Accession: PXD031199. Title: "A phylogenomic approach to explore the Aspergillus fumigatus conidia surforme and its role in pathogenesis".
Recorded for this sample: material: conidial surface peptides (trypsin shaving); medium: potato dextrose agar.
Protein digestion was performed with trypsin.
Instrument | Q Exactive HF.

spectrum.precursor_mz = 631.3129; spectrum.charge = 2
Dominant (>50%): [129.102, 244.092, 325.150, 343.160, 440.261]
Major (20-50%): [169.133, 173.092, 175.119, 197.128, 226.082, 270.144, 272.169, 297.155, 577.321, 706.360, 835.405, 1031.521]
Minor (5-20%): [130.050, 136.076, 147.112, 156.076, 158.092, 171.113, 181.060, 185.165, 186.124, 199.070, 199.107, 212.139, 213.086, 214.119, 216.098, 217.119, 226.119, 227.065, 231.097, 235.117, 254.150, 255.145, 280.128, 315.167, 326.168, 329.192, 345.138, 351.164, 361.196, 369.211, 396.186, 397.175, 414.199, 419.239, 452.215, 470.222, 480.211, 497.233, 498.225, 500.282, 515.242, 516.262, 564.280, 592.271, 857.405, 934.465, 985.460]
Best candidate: [Acetyl]-STPVEEHPAPR, almost certain
PTMs: acetylation on the N-terminus
Chemical formula: C54H84N16O19
Error: +1.1 ppm
Matched intensity: 30%
Bond coverage: 9 of 10
Neutral mass: 1260.611 Da
Order not fixed by the main ion series: P8-A9
Peak labels:
130.050,b1
158.092,y1-NH3
175.119,y1
213.086,b2-H2O
231.097,b2
255.145,y2-NH3
272.169,y2
326.168,PVE internal
440.261,y4
516.262,y9^2+
577.321,y5
592.271,PVEEH internal
706.360,y6
835.405,y7
934.465,y8
1031.521,y9